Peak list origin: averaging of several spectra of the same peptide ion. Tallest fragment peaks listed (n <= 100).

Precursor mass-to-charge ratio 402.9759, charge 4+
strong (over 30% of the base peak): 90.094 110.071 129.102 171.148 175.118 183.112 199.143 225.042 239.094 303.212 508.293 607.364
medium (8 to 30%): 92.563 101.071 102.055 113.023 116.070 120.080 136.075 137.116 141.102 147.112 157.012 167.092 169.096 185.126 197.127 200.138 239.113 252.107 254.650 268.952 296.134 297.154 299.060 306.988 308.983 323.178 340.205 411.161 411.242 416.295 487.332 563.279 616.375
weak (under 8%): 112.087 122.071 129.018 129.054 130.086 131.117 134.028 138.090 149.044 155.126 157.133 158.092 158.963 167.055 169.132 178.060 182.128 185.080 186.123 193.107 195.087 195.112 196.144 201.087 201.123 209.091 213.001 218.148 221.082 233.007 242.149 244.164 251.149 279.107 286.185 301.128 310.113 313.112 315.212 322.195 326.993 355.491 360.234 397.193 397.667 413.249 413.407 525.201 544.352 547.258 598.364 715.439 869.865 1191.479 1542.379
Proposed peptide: TH(+57.02)DNKLQVEAIKR
Certainty: probable
Other candidates: THD(+57.02)NKLQVEAIKR, outside chance
The doubt is over which residue is modified.
Elemental formula: C68H117N23O22; Calculated mass: 1607.8744 Da; Matched intensity: 27%; From protein: Aspartate carbamoyltransferase regulatory chain (pyrI, P0A7F3); Protein positions: 2-14; Order not fixed by the main ion series: T1-H2, K5-Q7
Peak labels for the leading candidate: Q immonium (101.071) | E immonium (102.055) | H immonium (110.071) | R-NH3 immonium (112.087) | y1-NH3 (158.092) | y1 (175.118) | y3-NH3++ (200.138) | y2-NH3 (286.185) | b2 (296.134) | y2 (303.212) | b3 (411.161) | y7-H2O++ (413.249) | y3 (416.295) | y4 (487.332) | b4 (525.201) | y5-H2O (598.364) | y5 (616.375) | y6 (715.439)

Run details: The sample is from Escherichia coli. Fragmentation was carried out by HCD.